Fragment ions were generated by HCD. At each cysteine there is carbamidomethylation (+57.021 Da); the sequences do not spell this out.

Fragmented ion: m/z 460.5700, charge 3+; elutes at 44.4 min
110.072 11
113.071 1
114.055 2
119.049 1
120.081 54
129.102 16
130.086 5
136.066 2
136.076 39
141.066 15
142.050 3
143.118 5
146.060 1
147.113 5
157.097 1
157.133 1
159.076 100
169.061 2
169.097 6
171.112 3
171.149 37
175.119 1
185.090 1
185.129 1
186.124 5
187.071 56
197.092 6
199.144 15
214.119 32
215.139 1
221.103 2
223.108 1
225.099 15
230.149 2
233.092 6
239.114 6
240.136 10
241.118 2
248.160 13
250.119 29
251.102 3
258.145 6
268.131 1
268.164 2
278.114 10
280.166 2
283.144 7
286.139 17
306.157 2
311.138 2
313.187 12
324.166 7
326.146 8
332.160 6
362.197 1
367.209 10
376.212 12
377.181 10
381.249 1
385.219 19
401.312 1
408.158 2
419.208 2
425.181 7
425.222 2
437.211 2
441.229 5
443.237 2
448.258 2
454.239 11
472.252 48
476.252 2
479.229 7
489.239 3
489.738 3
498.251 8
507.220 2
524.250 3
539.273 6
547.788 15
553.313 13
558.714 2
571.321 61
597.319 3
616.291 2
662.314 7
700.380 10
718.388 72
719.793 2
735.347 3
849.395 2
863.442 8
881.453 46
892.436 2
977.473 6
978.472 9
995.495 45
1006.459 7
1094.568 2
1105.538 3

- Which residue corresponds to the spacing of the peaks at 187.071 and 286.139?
  Gap of 99.068 observed, consistent with residue mass 99.068 for valine (V).

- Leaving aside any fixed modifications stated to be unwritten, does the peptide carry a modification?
  No, none to report.

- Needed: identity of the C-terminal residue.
  Residue: lysine (K).

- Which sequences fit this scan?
  * DAVVNYFVSHTK (0.99)

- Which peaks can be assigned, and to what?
  110.072 immonium H; 120.081 immonium F; 129.102 y_1-H2O; 130.086 y_1-NH3; 136.076 immonium Y; 143.118 int(AV-CO); 147.113 y_1; 159.076 a_2; 169.061 b_2-H2O; 171.112 int(AV); 171.149 int(VV-CO); 186.124 int(VN-CO); 187.071 b_2; 199.144 int(VV); 214.119 int(VN); 221.103 int(HT-H2O); 225.099 int(SH); 230.149 y_2-H2O; 239.114 int(HT); 248.160 y_2; 250.119 int(NY-CO); 258.145 a_3; 268.131 b_3-H2O; 278.114 int(NY); 283.144 int(YF-CO); 286.139 b_3; 306.157 int(VSH-H2O); 311.138 int(YF); 313.187 int(VVN); 324.166 int(VSH); 326.146 int(SHT); 367.209 y_3-H2O; 377.181 int(VNY); 385.219 y_3; 425.181 int(NYF); 441.229 y_7 2+; 454.239 y_4-H2O; 472.252 y_4; 476.252 int(VVNY); 489.738 y_8-NH3 2+; 498.251 y_8 2+; 524.250 int(VNYF); 539.273 y_9-NH3 2+; 547.788 y_9 2+; 553.313 y_5-H2O; 571.321 y_5; 597.319 y_10 2+; 662.314 b_6; 700.380 y_6-H2O; 718.388 y_6; 863.442 y_7-H2O; 881.453 y_7; 977.473 b_9-H2O; 1094.568 y_9

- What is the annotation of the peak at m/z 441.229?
  Assignment for m/z 441.229: y_7 2+, i.e. the last 7 residues (YFVSHTK), charge 2+.